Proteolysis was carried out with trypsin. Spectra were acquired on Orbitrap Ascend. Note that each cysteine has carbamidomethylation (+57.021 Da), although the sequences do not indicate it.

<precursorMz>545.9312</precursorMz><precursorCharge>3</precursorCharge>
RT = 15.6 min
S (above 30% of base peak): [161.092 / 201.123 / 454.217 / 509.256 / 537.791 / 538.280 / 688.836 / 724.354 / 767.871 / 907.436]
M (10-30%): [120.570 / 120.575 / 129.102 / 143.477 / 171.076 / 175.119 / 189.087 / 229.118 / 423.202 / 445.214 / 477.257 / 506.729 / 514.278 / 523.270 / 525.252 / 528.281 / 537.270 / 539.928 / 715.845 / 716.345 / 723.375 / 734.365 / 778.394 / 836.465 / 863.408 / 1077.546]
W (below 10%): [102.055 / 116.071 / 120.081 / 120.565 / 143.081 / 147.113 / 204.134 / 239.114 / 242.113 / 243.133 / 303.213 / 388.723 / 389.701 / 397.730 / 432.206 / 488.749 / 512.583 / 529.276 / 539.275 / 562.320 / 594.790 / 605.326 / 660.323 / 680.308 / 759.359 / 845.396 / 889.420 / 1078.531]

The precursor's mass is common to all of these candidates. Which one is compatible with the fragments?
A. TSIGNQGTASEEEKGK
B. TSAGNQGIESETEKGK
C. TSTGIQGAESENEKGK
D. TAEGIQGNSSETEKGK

Final answer: B, TSAGNQGIESETEKGK. Matched ions (b and y): 6 for A, 14 for B, 7 for C and 6 for D.

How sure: very strong, 99%
Matched peaks: 724.354 is y14²⁺, 454.217 is y8²⁺, 688.836 is y13²⁺, 161.092 is a2, 907.436 is y8, 767.871 is y15²⁺, 189.087 is b2, 778.394 is y7, 1077.546 is y10, 171.076 is b2-H2O, 445.214 is y8-H2O²⁺, 539.928 is parent-H2O³⁺, 716.345 is y14-NH3²⁺ isotope, 715.845 is y14-NH3²⁺, 129.102 is y1-H2O, 539.275 is y10²⁺, 204.134 is y2, 147.113 is y1, 562.320 is y5, 594.790 is y11-NH3²⁺, 242.113 is b3-H2O, 389.701 is y7²⁺, 102.055 is E immonium, 759.359 is y15-NH3²⁺, 660.323 is y12²⁺, 243.133 is internal-IE, 889.420 is y8-H2O